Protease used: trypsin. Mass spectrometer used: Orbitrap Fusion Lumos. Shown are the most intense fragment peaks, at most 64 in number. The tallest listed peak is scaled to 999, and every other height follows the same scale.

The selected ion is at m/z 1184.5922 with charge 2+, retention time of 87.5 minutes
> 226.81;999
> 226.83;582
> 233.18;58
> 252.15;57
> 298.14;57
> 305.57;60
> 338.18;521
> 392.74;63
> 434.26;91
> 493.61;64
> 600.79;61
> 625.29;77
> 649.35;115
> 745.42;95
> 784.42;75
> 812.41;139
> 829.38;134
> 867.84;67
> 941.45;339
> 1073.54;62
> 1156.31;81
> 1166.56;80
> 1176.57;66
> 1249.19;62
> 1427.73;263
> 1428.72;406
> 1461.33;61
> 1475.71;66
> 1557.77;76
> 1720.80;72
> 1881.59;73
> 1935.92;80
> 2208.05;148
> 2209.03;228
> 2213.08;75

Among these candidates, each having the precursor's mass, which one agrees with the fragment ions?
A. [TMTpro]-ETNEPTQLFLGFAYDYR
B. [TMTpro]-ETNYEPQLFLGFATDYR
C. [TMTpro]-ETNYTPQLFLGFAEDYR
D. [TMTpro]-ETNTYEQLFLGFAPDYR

B; [TMTpro]-ETNYEPQLFLGFATDYR.

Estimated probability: 0.99
Assignments:
- y2, 338.18
- b1, 434.26
- y5, 625.29
- b3, 649.35
- b4, 812.41
- y7, 829.38
- b5, 941.45
- b7, 1166.56
- y12, 1427.73
- y12 iso1, 1428.72